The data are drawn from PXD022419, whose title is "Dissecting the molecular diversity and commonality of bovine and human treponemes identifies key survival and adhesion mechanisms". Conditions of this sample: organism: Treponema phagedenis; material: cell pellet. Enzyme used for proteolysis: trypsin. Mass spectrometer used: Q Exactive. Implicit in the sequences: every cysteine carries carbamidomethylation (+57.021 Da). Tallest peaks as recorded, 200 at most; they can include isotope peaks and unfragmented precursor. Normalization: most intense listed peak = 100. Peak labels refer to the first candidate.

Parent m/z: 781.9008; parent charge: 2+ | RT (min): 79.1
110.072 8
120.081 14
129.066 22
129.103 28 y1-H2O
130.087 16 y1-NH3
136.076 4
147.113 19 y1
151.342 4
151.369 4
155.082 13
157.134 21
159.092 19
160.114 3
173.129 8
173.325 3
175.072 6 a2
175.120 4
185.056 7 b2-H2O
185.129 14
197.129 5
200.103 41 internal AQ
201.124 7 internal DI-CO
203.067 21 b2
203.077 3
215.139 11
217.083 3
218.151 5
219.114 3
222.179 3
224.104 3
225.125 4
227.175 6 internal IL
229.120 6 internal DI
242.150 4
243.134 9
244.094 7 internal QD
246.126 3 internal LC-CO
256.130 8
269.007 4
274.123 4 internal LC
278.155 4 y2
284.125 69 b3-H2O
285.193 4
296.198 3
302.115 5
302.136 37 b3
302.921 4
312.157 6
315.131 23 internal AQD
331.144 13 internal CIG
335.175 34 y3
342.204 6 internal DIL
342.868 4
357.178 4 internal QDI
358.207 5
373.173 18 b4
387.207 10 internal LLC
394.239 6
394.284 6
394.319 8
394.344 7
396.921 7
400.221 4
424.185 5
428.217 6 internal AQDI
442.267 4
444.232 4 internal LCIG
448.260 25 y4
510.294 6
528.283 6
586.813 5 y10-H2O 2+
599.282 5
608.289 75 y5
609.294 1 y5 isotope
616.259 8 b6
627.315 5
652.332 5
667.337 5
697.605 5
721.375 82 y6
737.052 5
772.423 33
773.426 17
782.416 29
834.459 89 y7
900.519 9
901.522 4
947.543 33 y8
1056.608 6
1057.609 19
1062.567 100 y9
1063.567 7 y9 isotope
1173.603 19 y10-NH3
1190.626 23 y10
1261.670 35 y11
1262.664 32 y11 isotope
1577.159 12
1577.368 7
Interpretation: DSVAQDILLCIGMK
Confidence in the match: 99%
PTMs: only the fixed ones | Monoisotopic mass: 1561.7844 Da | Error: +1.7 ppm | Backbone bonds with an ion: 12 of 13 | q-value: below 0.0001 | Protein: DNA polymerase III subunit alpha (dnaE, A0A0B7GS92) | Precursor neutral mass: 1561.787 Da